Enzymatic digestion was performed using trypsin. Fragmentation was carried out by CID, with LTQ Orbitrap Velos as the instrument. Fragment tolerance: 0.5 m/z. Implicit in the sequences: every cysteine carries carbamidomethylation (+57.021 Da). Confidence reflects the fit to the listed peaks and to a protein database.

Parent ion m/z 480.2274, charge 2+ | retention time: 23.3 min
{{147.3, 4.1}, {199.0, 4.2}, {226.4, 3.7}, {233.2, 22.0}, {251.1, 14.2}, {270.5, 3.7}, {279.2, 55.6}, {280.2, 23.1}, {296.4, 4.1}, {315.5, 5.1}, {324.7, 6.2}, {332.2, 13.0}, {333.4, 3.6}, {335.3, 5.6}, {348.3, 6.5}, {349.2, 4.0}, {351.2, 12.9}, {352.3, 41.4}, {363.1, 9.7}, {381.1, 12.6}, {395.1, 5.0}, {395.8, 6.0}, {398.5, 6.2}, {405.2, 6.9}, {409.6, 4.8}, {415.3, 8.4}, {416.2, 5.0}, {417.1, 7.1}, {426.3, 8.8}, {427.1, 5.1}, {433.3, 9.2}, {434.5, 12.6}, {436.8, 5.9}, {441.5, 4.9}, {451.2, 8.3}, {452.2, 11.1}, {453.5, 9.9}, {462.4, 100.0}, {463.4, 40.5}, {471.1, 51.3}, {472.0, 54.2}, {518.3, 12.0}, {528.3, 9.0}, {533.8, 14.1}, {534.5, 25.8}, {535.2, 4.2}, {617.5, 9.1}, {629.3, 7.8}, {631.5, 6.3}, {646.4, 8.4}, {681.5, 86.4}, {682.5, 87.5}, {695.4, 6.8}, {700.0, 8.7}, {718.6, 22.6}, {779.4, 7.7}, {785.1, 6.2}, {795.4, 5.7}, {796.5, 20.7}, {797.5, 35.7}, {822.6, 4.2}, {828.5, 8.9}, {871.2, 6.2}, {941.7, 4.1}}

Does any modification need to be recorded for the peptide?
No reportable modification.

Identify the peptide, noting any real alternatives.
YDFTTANK
Match confidence: 99%

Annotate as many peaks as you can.
y1: 147.3
y3: 332.2
y4: 433.3
y5: 534.5
y6: 681.5
y7: 796.5
b2: 279.2
b3: 426.3
y4-H2O: 415.3
y7-NH3: 779.4
b7-H2O: 795.4
a2: 251.1
prec-H2O^2: 471.1

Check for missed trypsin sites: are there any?
It has none.

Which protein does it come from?
Crh-like protein (HYQ45_018000, A0A8I3AGQ5), residues 47 to 54.

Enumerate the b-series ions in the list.
b2 and b3.

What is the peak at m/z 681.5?
mz=681.5; ion=y6; description=the last 6 residues (FTTANK), charge 1+